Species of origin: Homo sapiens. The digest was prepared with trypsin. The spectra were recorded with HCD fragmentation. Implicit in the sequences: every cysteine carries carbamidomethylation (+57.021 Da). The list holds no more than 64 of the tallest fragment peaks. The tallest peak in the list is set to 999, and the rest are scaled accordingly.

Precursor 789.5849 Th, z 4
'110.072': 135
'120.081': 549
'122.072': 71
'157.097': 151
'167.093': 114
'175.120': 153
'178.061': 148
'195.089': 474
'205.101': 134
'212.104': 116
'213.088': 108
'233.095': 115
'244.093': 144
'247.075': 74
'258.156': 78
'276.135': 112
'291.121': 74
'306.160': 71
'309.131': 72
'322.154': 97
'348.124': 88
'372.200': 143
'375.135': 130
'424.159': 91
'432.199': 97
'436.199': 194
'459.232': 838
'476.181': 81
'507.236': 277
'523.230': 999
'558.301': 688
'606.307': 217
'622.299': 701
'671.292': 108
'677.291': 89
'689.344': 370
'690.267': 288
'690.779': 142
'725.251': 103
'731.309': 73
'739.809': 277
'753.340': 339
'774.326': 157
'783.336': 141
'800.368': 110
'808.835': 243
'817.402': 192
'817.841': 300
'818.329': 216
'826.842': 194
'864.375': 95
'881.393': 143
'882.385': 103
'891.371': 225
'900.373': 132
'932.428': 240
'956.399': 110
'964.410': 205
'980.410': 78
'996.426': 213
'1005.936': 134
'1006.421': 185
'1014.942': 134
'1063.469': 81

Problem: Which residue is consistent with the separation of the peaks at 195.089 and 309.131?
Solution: The match is asparagine (N): gap 114.042, residue mass 114.043.

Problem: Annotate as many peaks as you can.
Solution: y1 +R = 175.120, y2 +M[Oxidation] = 322.154, y3 +N = 436.199, y4 +S = 523.230, y5 +V = 622.299, y6 +M = 753.340, y7 +Q = 881.393, y8 +D = 996.426, b2 +GH = 195.089, b3 +N = 309.131, b4 +D = 424.159, b7 +GED = 725.251, b14^2+ = 739.809, b15^2+ +S = 783.336, b16^2+ +S = 826.842, b17^2+ +F = 900.373, b18^2+ +Q = 964.410, b19^2+ +T = 1014.942, y2-CH4SO = 258.156, y3-CH4SO = 372.200, y4-CH4SO = 459.232, y5-CH4SO = 558.301, y6-CH4SO = 689.344, y7-CH4SO = 817.402, y7-NH3 = 864.375, y7-H2O^2+ = 432.199, y8-CH4SO = 932.428, y9-CH4SO = 1063.469, b3-H2O = 291.121, b15-H2O^2+ = 774.326, b16-H2O^2+ = 817.841, b16-NH3^2+ = 818.329, b17-H2O^2+ = 891.371, b19-H2O^2+ = 1005.936, b19-NH3^2+ = 1006.421, a2 = 167.093, internal TM-CO = 205.101, internal TM = 233.095, internal DQ = 244.093, internal MD = 247.075, internal FQ = 276.135, internal TMD = 348.124, internal MDQ = 375.135, internal QTMD = 476.181, H immonium = 110.072, F immonium = 120.081

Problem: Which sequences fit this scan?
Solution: GHNDGEDSLTHTDVSSFQTMDQMVSNM[Oxidation]R (confidence 95%)

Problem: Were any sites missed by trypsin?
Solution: None present.

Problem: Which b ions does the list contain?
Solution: b2, b3, b4, b7, b14, b15, b16, b17, b18 and b19.

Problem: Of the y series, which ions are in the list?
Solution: y1, y2, y3, y4, y5, y6, y7 and y8.

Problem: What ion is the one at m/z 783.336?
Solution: The peak at m/z 783.336 comes from b15^2+, that is, the first 15 residues (GHNDGEDSLTHTDVS), charge 2+.